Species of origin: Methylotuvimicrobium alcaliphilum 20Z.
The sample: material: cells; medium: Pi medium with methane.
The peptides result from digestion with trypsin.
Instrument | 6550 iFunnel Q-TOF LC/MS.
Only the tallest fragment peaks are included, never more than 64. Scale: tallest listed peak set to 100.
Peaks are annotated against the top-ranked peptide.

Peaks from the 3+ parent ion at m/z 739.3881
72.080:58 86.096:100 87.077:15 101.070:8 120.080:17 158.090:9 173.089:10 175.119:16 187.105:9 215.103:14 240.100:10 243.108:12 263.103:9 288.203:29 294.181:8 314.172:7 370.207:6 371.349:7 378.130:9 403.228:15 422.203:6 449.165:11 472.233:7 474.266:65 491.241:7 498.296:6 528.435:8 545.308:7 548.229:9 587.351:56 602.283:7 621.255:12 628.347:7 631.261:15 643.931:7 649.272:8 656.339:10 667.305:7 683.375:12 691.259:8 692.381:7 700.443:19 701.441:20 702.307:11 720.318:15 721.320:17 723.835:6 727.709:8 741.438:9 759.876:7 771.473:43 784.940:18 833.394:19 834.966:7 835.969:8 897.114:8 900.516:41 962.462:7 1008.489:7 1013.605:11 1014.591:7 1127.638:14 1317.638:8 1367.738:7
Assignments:
m/z 86.096: imm(L/I)
m/z 474.266: y4
m/z 72.080: imm(V)
m/z 587.351: y5
m/z 771.473: y7
m/z 900.516: y8
m/z 288.203: y2
m/z 700.443: y6
m/z 833.394: b8
m/z 120.080: imm(F)
m/z 175.119: y1
m/z 720.318: b7
m/z 631.261: b6-H2O
m/z 403.228: y3
m/z 215.103: b2
m/z 1127.638: y10
m/z 243.108: internal-QN
m/z 683.375: y12-H2O++
m/z 702.307: b7-H2O
m/z 449.165: internal-DFDA
m/z 1013.605: y9
m/z 378.130: internal-DFD
m/z 158.090: y1-NH3
m/z 263.103: internal-DF
m/z 187.105: a2
m/z 548.229: b5
m/z 649.272: b6
m/z 294.181: y5++
m/z 101.070: imm(Q)
m/z 628.347: y11++
m/z 692.381: y12++
m/z 314.172: internal-LEA
m/z 834.966: y15++
m/z 370.207: internal-IQQ
m/z 498.296: y9-H2O++
Proposed peptide: VDFDATAIQQNLEALLADLR
Probability: 0.99
Modified residues: none
Elemental formula: C97H158N26O33
Precursor error: -2.7 ppm
Explained intensity: 72%
Cleavages seen: 16 of 19
Protein's organism: Methylotuvimicrobium alcaliphilum
Observed mass: 2215.142 Da
Order not shown by the fragments: V1-D2, F3-A5